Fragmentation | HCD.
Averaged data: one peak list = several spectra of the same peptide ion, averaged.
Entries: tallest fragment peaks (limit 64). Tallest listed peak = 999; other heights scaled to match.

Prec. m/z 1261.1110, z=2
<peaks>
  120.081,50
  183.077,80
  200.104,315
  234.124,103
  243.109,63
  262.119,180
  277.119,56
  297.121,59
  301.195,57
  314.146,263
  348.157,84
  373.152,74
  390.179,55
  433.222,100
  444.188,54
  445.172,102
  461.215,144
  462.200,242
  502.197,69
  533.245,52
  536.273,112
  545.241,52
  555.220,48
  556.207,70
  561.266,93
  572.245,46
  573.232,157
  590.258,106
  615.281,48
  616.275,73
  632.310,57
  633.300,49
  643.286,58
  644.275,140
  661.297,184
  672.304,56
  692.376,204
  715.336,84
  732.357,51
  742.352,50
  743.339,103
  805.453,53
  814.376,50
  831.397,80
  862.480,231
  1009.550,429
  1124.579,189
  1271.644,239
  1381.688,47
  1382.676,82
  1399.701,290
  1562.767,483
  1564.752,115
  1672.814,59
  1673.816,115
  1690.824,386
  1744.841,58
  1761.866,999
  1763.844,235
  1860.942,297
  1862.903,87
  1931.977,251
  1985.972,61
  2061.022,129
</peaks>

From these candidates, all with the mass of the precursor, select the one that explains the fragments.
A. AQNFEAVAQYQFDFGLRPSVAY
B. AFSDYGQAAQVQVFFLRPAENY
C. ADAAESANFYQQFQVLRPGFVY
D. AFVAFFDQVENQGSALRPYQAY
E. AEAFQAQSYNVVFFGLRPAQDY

AQNFEAVAQYQFDFGLRPSVAY, choice A. Matched b and y ion counts: 21 for A, 2 for B, 2 for C, 2 for D and 0 for E.

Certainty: very strong
Matched peaks:
536.273	y5
692.376	y6
805.453	y7
862.480	y8
1009.550	y9
1124.579	y10
1271.644	y11
1399.701	y12
1562.767	y13
1690.824	y14
1761.866	y15
1860.942	y16
1931.977	y17
2061.022	y18
200.104	b2
314.146	b3
461.215	b4
590.258	b5
661.297	b6
831.397	b8
1985.972	b17
1381.688	y12-H2O
1382.676	y12-NH3
1672.814	y14-H2O
1744.841	y15-NH3
183.077	b2-NH3
297.121	b3-NH3
444.188	b4-NH3
572.245	b5-H2O
573.232	b5-NH3
643.286	b6-H2O
644.275	b6-NH3
742.352	b7-H2O
743.339	b7-NH3
814.376	b8-NH3
433.222	a4
633.300	a6
234.124	NF-CO internal
243.109	QN internal
262.119	NF internal
277.119	FE internal
348.157	FEA internal
390.179	QNF internal
462.200	NFEA internal
120.081	immonium F
1673.816	y14-H2O+i